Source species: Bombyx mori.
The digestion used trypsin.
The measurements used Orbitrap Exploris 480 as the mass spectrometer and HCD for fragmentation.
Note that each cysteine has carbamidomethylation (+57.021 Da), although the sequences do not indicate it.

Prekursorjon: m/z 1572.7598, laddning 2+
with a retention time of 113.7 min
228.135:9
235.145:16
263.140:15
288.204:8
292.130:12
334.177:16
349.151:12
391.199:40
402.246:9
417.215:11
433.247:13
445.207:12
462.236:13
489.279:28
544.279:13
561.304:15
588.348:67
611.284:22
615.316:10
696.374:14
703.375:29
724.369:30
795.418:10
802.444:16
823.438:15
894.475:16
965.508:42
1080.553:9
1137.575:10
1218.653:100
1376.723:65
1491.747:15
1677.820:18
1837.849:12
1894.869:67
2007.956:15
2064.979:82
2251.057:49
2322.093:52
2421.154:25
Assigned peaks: 228.135 is internal-VQ, 235.145 is a(2), 263.140 is b(2), 288.204 is y(2), 292.130 is internal-QY, 334.177 is internal-YGI, 349.151 is internal-QYG, 391.199 is b(3), 402.246 is y(3), 417.215 is internal-PGVY, 433.247 is internal-YGIV, 462.236 is internal-QYGI, 489.279 is y(4), 588.348 is y(5), 611.284 is b(5), 696.374 is a(6), 703.375 is y(6), 724.369 is b(6), 802.444 is y(7), 823.438 is b(7), 894.475 is b(8), 965.508 is y(8), 1080.553 is b(9), 1137.575 is b(10), 1218.653 is y(11), 1376.723 is y(13), 1491.747 is y(14), 1677.820 is y(16), 1837.849 is y(17), 1894.869 is y(18), 2007.956 is y(19), 2064.979 is y(20), 2251.057 is y(21), 2322.093 is y(22), 2421.154 is y(23)
Sequence: YVQYGIVAWGIGCGEDGTPGVYVDVSNLR - near certain
Chemical formula: C141H210N36O44S; Intensity explained: 94%; Protein: Phenoloxidase-activating factor 2 (SPH1, Q8I9N4); Position in protein: 373-401; Taxon: Bombyx mori; Observed mass: 3143.505 Da